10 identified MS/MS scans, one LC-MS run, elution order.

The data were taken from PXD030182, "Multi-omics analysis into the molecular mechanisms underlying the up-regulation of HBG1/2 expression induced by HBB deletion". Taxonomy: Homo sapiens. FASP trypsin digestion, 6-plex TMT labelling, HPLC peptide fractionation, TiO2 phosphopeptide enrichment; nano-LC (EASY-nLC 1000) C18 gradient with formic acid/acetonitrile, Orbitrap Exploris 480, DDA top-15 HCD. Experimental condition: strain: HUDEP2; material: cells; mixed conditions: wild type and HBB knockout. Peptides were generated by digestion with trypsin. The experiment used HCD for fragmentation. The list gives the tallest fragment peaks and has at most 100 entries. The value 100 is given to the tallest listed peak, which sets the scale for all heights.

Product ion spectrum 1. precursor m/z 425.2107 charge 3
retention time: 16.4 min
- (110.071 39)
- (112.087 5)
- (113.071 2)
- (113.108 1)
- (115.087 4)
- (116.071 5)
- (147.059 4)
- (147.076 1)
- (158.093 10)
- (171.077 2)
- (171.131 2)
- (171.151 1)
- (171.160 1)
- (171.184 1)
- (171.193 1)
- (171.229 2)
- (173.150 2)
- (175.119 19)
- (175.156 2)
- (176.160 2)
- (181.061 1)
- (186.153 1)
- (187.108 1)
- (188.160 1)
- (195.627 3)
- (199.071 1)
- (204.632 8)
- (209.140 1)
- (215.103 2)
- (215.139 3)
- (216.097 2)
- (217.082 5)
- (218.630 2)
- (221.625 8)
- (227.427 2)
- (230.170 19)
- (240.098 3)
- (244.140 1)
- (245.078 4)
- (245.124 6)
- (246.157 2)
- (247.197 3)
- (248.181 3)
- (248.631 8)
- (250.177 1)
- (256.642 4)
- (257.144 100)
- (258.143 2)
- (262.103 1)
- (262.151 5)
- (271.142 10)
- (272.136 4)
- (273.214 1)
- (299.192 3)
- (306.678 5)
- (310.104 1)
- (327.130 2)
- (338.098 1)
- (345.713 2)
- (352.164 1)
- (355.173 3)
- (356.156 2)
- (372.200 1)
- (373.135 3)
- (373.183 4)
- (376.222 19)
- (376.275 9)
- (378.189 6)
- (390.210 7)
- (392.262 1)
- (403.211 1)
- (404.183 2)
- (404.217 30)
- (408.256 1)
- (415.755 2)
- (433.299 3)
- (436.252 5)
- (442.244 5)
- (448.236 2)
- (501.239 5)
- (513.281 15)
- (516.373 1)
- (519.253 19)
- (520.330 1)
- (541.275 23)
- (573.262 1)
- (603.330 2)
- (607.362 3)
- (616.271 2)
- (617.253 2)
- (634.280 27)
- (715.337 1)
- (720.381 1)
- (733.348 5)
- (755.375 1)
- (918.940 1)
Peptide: [+229.1629]-C[+71.0371]HVDEQSR (90%)
Source protein: Probable ATP-dependent RNA helicase DDX60-like (DDX60L, Q5H9U9); Neutral mass: 1272.610 Da
Fragment annotation:
y1+	175.119
y2+	262.151
y3+	390.210
y4+	519.253
y5+	634.280
y6+	733.348
b1+	404.217
b2+	541.275
b2++	271.142
b4+	755.375
b4++	378.189
y1-NH3+	158.093
y2-H2O+	244.140
y2-NH3+	245.124
y3-H2O+	372.200
y3-NH3+	373.183
y4-H2O+	501.239
y5-H2O+	616.271
y5-NH3+	617.253
y6-H2O+	715.337
a1+	376.222
a2+	513.281
internal-VD-CO	187.108
internal-VD	215.103
internal-QS	216.097
internal-DE-CO	217.082
internal-DE	245.078
internal-HVD	352.164
internal-DEQ	373.135
imm(H)	110.071
imm(R-NH3)	112.087
whole tag	230.170

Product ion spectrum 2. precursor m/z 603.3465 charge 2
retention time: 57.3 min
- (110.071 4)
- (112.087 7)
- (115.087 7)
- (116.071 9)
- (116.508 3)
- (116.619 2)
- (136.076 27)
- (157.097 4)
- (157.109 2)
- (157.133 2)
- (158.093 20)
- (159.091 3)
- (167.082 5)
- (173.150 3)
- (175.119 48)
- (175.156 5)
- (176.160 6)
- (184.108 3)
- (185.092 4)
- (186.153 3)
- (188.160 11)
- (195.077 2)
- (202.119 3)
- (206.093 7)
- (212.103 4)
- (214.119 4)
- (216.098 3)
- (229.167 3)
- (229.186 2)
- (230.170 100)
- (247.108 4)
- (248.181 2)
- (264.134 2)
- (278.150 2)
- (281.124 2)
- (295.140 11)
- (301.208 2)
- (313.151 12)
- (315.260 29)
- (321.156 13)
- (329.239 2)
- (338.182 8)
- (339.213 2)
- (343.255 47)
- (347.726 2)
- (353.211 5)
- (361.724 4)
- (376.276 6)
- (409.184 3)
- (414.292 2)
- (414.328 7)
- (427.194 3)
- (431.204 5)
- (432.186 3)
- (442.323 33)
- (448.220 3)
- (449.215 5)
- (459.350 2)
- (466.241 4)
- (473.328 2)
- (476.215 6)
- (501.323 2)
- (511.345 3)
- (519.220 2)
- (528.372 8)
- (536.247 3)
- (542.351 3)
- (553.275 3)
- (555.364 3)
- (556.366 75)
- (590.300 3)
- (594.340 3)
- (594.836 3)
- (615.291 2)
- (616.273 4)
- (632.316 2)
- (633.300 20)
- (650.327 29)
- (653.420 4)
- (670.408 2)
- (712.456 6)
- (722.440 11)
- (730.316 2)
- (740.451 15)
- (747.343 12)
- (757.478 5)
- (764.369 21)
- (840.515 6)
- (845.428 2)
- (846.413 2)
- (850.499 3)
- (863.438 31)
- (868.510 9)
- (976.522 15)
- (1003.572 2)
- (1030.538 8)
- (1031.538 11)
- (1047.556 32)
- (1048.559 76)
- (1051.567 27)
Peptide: (tmt)-LVNPSQYR (99%)
Backbone bonds with an ion: 7 of 7; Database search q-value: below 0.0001; Source protein: GTP-binding protein 2 (GTPBP2, Q9BX10); Neutral mass: 1204.678 Da; Residues the ladder does not order: none
Fragment annotation:
y1+	175.119
y2+	338.182
y3+	466.241
y4+	553.275
y5+	650.327
y6+	764.369
y7+	863.438
b1+	343.255
b2+	442.323
b3+	556.366
b4+	653.420
b5+	740.451
b6+	868.510
y1-H2O+	157.109
y1-NH3+	158.093
y2-NH3+	321.156
y3-NH3+	449.215
y4-NH3+	536.247
y5-H2O+	632.316
y5-NH3+	633.300
y6-NH3+	747.343
y7-H2O+	845.428
y7-NH3+	846.413
b5-H2O+	722.440
b6-H2O+	850.499
a1+	315.260
a2+	414.328
a3+	528.372
a5+	712.456
a6+	840.515
precursor-H2O++	594.340
precursor-NH3++	594.836
internal-PS-CO	157.097
internal-PS-H2O	167.082
internal-NP-CO	184.108
internal-PS	185.092
internal-NP	212.103
internal-VN	214.119
internal-SQ	216.098
internal-PSQ-H2O	295.140
internal-PSQ	313.151
internal-NPSQ	427.194
internal-PSQY	476.215
imm(R-NH3)	112.087
imm(Y)	136.076
whole tag	230.170

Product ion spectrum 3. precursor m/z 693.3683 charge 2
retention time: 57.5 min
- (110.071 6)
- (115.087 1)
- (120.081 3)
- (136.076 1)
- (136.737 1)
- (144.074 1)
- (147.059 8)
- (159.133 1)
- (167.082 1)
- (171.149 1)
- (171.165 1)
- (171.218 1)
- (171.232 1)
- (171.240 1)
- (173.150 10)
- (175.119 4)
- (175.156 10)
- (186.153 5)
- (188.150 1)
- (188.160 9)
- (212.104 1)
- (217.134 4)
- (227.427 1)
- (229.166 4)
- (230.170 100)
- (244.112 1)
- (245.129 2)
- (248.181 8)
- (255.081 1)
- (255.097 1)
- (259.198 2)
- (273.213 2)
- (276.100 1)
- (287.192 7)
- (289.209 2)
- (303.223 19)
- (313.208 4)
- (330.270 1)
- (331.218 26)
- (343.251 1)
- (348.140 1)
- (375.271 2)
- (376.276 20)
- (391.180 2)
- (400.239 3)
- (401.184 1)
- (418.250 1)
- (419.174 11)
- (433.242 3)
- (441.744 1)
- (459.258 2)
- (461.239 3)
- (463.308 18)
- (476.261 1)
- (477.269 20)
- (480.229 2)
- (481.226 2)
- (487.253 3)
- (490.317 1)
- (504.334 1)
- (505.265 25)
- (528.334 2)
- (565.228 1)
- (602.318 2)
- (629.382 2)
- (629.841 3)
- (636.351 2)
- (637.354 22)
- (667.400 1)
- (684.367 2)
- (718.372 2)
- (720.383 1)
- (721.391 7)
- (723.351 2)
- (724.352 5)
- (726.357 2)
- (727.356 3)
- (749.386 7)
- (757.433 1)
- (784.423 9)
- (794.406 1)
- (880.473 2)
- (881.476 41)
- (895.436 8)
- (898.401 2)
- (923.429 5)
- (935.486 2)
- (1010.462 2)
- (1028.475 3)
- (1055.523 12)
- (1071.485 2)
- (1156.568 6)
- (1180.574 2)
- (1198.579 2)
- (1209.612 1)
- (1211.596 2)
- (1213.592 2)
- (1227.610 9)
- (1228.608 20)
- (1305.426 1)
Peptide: [+229.1629]-TC[+71.0371]PFC[+71.0371]SK[+229.1629] (90%)
Source protein: Prostaglandin E synthase 2 (PTGES2, Q9H7Z7); Neutral mass: 1384.722 Da
Fragment annotation:
y1+	376.276
y2+	463.308
y3+	637.354
y4+	784.423
y5+	881.476
y6+	1055.523
b1+	331.218
b2+	505.265
b3+	602.318
b4+	749.386
b5+	923.429
b6+	1010.462
b2-H2O+	487.253
a1+	303.223
a2+	477.269
a4+	721.391
a5+	895.436
precursor-H2O++	684.367
internal-PF-CO	217.134
internal-PF	245.129
internal-C[+71.0371]PF	419.174
imm(F)	120.081
whole tag	230.170

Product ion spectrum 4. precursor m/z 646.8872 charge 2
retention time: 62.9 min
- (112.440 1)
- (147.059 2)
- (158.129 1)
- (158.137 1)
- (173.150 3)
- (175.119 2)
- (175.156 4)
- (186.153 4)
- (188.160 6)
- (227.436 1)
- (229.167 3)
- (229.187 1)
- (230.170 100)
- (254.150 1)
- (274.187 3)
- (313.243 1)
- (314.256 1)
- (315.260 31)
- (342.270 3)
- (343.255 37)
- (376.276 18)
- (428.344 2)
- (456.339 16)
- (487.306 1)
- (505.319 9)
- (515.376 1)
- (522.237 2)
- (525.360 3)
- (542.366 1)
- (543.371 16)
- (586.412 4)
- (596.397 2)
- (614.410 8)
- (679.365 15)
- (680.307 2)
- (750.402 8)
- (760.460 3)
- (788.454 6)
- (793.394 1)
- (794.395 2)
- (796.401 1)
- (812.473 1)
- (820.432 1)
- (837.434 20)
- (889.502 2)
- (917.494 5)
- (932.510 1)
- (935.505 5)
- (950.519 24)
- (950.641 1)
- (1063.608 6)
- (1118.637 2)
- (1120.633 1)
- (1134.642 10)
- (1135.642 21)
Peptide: [+229.1629]-ILSAC[+71.0371]EK[+229.1629] (90%)
Source protein: Coatomer subunit alpha (COPA, P53621); Neutral mass: 1291.760 Da
Fragment annotation:
y1+	376.276
y2+	505.319
y3+	679.365
y4+	750.402
y5+	837.434
y6+	950.519
b1+	343.255
b2+	456.339
b3+	543.371
b4+	614.410
b5+	788.454
b6+	917.494
y2-H2O+	487.306
y6-H2O+	932.510
b3-H2O+	525.360
b4-H2O+	596.397
a1+	315.260
a2+	428.344
a3+	515.376
a4+	586.412
a5+	760.460
a6+	889.502
whole tag	230.170

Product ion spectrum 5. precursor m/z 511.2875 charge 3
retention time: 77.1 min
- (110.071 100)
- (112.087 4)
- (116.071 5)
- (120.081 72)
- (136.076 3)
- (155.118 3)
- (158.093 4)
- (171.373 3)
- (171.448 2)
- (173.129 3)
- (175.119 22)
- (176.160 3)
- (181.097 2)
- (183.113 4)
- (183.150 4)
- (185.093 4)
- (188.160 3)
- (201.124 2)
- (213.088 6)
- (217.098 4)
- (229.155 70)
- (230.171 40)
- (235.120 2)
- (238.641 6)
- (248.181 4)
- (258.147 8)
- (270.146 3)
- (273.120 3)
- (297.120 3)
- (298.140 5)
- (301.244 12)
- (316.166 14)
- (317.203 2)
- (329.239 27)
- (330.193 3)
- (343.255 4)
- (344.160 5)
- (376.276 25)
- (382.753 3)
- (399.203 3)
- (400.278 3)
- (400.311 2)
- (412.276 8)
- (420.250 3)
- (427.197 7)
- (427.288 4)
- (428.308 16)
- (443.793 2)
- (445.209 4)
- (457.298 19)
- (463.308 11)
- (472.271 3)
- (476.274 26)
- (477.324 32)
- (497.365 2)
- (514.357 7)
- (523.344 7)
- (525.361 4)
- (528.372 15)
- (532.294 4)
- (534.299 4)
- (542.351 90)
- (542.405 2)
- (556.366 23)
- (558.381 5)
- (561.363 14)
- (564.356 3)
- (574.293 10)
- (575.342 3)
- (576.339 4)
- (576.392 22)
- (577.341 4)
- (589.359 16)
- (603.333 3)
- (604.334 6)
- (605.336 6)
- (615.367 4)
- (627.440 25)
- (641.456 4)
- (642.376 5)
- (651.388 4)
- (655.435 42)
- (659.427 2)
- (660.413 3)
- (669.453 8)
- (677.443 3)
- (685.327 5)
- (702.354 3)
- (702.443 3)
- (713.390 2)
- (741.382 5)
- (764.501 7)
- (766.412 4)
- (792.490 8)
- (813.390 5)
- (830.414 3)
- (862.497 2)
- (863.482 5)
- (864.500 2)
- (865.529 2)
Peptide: (tmt)-VM(ox)LLQQGLNDR (90%)
Backbone bonds with an ion: 7 of 10; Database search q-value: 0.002; Source protein: Condensin complex subunit 3 (NCAPG, Q9BPX3); Neutral mass: 1530.841 Da; Residues the ladder does not order: G7-D10
Fragment annotation:
y1+	175.119
y5+	574.293
y6+	702.354
y7+	830.414
b1+	329.239
b2+	476.274
b3+	589.359
b4+	702.443
y1-NH3+	158.093
y2-NH3+	273.120
y6-NH3+	685.327
y7-NH3+	813.390
b2-CH4SO+	412.276
b3-CH4SO+	525.361
a1+	301.244
a3+	561.363
imm(R-NH3)	112.087
whole tag	230.171

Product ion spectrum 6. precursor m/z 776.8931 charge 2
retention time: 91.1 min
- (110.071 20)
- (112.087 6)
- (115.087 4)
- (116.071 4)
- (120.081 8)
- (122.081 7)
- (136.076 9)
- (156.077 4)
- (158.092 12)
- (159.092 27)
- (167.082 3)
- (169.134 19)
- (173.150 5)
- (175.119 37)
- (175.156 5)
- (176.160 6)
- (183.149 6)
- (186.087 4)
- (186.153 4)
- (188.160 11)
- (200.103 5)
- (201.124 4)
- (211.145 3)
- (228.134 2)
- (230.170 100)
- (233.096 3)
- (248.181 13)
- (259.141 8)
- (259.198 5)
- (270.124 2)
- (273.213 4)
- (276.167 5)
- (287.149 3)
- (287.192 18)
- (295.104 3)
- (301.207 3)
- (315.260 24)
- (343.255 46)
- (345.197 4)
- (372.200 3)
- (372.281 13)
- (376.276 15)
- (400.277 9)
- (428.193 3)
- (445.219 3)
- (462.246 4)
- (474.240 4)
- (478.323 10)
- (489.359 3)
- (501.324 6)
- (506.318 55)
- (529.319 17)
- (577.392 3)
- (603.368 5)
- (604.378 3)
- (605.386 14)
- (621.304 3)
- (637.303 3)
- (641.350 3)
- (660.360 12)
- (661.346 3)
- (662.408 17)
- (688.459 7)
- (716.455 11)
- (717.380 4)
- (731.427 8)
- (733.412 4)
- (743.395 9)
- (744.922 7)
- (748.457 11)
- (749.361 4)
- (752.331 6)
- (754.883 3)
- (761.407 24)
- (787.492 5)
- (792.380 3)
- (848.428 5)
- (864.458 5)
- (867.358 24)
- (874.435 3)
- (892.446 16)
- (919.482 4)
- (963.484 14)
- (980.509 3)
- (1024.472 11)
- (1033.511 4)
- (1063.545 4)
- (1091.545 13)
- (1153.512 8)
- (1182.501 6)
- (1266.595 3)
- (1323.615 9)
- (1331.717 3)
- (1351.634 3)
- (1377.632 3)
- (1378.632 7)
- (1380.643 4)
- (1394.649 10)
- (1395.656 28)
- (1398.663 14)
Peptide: (tmt)-GIEMTMAQWTR (99%)
Backbone bonds with an ion: 10 of 10; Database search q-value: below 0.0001; Source protein: Lysine-specific demethylase 2A (KDM2A, Q9Y2K7); Neutral mass: 1551.772 Da; Residues the ladder does not order: none
Fragment annotation:
y1+	175.119
y2+	276.167
y3+	462.246
y5+	661.346
y6+	792.380
y8+	1024.472
y9+	1153.512
y10+	1266.595
b1+	287.192
b2+	400.277
b3+	529.319
b4+	660.360
b5+	761.407
b6+	892.446
b7+	963.484
b8+	1091.545
y1-NH3+	158.092
y2-NH3+	259.141
y3-NH3+	445.219
b5-H2O+	743.395
b6-H2O+	874.435
a1+	259.198
a2+	372.281
a3+	501.324
a5+	733.412
a6+	864.458
a8+	1063.545
imm(R-NH3)	112.087
imm(W)	159.092
whole tag	230.170
Probably co-isolated: (tmt)-DEYDDLSDLNAVQMESVR (3+, m/z 776.70): b2+ 474.240, y5+ 621.304, b3+ 637.303, y6+ 749.361, b4+ 752.331, y7+ 848.428, b5+ 867.358, y9+ 1033.511, b8+ 1182.501

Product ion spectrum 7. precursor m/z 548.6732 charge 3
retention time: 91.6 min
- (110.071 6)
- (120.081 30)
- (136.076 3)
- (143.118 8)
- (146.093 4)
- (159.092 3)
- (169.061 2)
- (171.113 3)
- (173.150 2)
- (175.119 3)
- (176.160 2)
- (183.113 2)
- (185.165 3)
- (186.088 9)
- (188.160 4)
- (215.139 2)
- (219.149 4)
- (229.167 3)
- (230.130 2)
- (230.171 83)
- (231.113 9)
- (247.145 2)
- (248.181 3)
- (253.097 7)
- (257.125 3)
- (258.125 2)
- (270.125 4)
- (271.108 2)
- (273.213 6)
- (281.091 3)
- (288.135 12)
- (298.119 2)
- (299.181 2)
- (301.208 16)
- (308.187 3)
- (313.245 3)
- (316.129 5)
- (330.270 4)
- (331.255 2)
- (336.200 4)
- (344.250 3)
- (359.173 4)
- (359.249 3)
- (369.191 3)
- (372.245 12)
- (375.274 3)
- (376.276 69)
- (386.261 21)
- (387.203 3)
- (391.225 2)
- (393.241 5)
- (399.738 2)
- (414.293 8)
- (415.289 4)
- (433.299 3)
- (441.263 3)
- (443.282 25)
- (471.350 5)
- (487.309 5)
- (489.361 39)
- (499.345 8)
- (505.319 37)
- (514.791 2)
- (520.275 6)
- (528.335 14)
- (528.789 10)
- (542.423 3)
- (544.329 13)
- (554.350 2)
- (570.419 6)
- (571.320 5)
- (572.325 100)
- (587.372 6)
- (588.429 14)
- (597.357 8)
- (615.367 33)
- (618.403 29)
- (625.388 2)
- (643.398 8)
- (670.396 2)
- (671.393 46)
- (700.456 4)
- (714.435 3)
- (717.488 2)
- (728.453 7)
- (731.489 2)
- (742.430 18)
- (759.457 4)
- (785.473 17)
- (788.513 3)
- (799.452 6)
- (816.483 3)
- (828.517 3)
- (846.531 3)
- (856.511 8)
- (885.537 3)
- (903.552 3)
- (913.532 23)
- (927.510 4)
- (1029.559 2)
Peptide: (tmt)-AINSLGAGIIEK(tmt) (99%)
Backbone bonds with an ion: 11 of 11; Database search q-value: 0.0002; Source protein: Lysine-specific histone demethylase 2 (KDM1B, Q8NB78); Neutral mass: 1642.998 Da; Residues the ladder does not order: none
Fragment annotation:
y1+	376.276
y2+	505.319
y3+	618.403
y4+	731.489
y5+	788.513
b1+	301.208
b2+	414.293
b3+	528.335
b4+	615.367
b5+	728.453
b6+	785.473
b7+	856.511
b8+	913.532
y1-NH3+	359.249
y2-H2O+	487.309
b4-H2O+	597.357
a1+	273.213
a4+	587.372
a5+	700.456
a7+	828.517
a8+	885.537
internal-GAG	186.088
whole tag	230.171

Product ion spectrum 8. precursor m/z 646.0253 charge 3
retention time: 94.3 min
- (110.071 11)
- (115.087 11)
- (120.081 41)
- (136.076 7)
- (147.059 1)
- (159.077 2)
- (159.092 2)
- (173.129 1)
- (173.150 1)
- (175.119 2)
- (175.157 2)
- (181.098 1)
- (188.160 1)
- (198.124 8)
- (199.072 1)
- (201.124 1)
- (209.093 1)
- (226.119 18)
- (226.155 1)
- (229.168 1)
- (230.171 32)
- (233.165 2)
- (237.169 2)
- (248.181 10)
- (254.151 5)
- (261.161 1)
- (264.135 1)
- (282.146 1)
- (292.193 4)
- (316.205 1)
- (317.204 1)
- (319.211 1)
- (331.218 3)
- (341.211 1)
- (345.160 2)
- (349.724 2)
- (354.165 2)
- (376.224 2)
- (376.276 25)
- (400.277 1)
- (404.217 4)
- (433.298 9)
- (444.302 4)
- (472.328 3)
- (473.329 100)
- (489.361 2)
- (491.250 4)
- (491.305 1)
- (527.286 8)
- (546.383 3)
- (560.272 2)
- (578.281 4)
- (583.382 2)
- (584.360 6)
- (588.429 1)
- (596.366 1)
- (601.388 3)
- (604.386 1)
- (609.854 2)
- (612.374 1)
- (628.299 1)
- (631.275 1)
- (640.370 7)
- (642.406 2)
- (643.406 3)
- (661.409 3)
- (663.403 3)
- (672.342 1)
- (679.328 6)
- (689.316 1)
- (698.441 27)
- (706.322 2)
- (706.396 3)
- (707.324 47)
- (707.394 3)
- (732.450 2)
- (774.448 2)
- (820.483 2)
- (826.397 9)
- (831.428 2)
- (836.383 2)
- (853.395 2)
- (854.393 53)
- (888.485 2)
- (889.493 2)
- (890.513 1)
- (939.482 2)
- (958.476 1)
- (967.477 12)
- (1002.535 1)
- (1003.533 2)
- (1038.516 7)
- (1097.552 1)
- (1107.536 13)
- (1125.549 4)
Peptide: [+229.1629]-C[+71.0371]SSEFLASLPQPK[+229.1629] (90%)
Source protein: Sedoheptulokinase (SHPK, Q9UHJ6); Neutral mass: 1935.054 Da
Fragment annotation:
y1+	376.276
y2+	473.329
y2++	237.169
y3+	601.388
y4+	698.441
y4++	349.724
b1+	404.217
b2+	491.250
b3+	578.281
b4+	707.324
b5+	854.393
b6+	967.477
b7+	1038.516
b8+	1125.549
y3-NH3+	584.360
y4-NH3++	341.211
b3-H2O+	560.272
b4-H2O+	689.316
b5-H2O+	836.383
b8-H2O+	1107.536
a1+	376.224
a4+	679.328
a5+	826.397
a6+	939.482
a8+	1097.552
internal-AS	159.077
internal-SL-CO	173.129
internal-PQ-CO	198.124
internal-SL	201.124
internal-PQ	226.119
internal-FL-CO	233.165
internal-FL	261.161
imm(F)	120.081
whole tag	230.171

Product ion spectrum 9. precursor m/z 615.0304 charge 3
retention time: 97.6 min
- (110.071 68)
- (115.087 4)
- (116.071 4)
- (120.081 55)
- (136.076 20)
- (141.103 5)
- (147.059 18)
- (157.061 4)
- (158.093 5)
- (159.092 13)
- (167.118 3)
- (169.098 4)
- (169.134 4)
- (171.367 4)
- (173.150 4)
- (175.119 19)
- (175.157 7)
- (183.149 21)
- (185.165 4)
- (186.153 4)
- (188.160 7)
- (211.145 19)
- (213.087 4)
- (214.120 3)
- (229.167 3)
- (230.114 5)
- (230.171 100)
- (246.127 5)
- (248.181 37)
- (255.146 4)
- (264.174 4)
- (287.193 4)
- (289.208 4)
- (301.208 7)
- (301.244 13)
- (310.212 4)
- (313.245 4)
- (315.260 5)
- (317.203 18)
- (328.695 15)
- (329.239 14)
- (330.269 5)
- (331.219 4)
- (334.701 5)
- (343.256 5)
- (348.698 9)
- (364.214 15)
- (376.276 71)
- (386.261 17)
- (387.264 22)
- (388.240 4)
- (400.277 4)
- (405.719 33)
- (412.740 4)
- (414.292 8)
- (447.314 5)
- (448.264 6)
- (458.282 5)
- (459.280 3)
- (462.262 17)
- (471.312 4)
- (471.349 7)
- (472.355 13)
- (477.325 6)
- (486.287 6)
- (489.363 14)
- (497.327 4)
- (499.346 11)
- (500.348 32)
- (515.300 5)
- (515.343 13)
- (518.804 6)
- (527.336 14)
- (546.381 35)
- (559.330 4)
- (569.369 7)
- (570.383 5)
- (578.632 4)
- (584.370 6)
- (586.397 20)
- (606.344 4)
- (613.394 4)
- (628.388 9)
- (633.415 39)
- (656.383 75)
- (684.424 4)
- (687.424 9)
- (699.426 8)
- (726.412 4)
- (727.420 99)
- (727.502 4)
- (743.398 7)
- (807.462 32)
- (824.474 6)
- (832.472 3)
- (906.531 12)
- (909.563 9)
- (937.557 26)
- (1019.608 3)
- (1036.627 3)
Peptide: [+229.1629]-SPLEAPLVC[+71.0371]SGLK[+229.1629] (90%)
Source protein: Sentrin-specific protease 5 (SENP5, Q96HI0); Neutral mass: 1842.069 Da
Fragment annotation:
y1+	376.276
y2+	489.363
y3+	546.381
y4+	633.415
y5+	807.462
y6+	906.531
y7+	1019.608
b1+	317.203
b3+	527.336
b4+	656.383
b5+	727.420
b6+	824.474
b7+	937.557
b8+	1036.627
y2-H2O+	471.349
a1+	289.208
a2+	386.261
a3+	499.346
a4+	628.388
a5+	699.426
a7+	909.563
internal-PLV	310.212
whole tag	230.171

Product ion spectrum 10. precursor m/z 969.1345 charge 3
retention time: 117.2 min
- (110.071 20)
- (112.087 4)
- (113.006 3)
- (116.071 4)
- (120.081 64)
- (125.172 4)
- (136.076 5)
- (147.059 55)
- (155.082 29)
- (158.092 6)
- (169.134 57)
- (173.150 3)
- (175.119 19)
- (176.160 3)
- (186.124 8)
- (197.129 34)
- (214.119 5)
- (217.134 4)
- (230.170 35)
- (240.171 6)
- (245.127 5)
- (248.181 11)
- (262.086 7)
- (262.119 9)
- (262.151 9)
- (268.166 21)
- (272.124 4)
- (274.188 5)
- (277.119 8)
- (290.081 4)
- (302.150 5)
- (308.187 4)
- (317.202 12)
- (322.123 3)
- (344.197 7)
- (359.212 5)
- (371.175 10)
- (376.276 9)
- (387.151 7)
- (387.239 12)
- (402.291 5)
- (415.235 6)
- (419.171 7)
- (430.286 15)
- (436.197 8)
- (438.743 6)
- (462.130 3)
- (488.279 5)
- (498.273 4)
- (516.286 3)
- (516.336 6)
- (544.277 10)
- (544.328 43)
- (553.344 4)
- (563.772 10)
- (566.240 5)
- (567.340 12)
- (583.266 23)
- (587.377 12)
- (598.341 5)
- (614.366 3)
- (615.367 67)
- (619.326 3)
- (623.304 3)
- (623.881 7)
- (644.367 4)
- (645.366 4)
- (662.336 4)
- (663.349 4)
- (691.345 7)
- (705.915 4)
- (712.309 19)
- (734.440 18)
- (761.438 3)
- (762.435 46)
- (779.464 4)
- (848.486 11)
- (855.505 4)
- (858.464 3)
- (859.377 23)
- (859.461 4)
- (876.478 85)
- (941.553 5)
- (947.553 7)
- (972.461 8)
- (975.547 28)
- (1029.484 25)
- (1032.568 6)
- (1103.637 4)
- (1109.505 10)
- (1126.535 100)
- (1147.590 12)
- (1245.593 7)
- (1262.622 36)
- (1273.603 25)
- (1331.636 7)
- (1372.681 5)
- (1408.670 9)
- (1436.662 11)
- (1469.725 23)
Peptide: [+229.1629]-SLNAFNVGDDC[+71.0371]PVFPGLFEFC[+71.0371]SR (90%)
Source protein: Histone deacetylase 3 (HDAC3, O15379); Neutral mass: 2904.382 Da
Fragment annotation:
y1+	175.119
y2+	262.151
y3+	436.197
y4+	583.266
y5+	712.309
y6+	859.377
y7+	972.461
y8+	1029.484
y9+	1126.535
y9++	563.772
y10+	1273.603
y11+	1372.681
y12+	1469.725
b1+	317.202
b2+	430.286
b3+	544.328
b4+	615.367
b5+	762.435
b6+	876.478
b7+	975.547
b8+	1032.568
b9+	1147.590
b10+	1262.622
b11+	1436.662
y1-NH3+	158.092
y2-NH3+	245.127
y3-NH3+	419.171
y4-NH3+	566.240
y9-NH3+	1109.505
b4-NH3+	598.341
b6-H2O+	858.464
b10-NH3+	1245.593
a2+	402.291
a3+	516.336
a5+	734.440
a6+	848.486
a7+	947.553
a11+	1408.670
internal-PG	155.082
internal-PV-CO	169.134
internal-NV-CO	186.124
internal-PV	197.129
internal-NV	214.119
internal-C[+71.0371]S	262.086
internal-FN	262.119
internal-PGL	268.166
internal-VGD	272.124
internal-FE	277.119
internal-DC[+71.0371]	290.081
internal-FPG	302.150
internal-FC[+71.0371]	322.123
internal-PVF	344.197
internal-C[+71.0371]PV	371.175
internal-VGDD	387.151
internal-FPGL	415.235
internal-GDDC[+71.0371]	462.130
internal-PVFPG	498.273
internal-PGLFE	544.277
internal-PGLFEF	691.345
imm(R-NH3)	112.087
imm(F)	120.081
whole tag	230.170